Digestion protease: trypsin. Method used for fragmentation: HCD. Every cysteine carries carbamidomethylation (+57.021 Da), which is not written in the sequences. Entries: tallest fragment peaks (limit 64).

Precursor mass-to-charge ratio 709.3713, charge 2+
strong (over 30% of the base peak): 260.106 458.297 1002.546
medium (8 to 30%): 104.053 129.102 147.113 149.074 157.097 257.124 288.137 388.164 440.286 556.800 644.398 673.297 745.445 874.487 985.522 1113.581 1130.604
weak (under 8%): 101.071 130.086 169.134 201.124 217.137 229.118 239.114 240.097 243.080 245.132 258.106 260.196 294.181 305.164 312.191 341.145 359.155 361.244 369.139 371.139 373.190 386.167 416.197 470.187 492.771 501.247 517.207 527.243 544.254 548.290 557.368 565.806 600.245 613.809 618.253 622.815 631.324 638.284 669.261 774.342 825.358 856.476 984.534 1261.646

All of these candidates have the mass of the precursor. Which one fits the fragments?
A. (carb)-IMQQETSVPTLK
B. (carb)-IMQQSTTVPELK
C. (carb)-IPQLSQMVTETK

Answer: A

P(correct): 0.99
Peak assignments:
mz,ion
101.071,imm Q
104.053,imm M
129.102,a1
130.086,y1-NH3
147.113,y1
157.097,b1
240.097,internal QE-H2O
257.124,internal QQ
258.106,internal QE
260.106,internal MQ
260.196,y2
288.137,b2
294.181,internal PTL-H2O
312.191,internal PTL
341.145,internal QET-H2O
359.155,internal QET
361.244,y3
386.167,internal QQE
388.164,internal MQQ
416.197,b3
440.286,y4-H2O
458.297,y4
492.771,y9-H2O²⁺
517.207,internal MQQE
544.254,b4
556.800,y10-H2O²⁺
557.368,y5
565.806,y10²⁺
622.815,y11-NH3²⁺
631.324,y11²⁺
644.398,y6
673.297,b5
745.445,y7
774.342,b6
856.476,y8-H2O
874.487,y8
984.534,y9-H2O
985.522,y9-NH3
1002.546,y9
1113.581,y10-NH3
1130.604,y10
1261.646,y11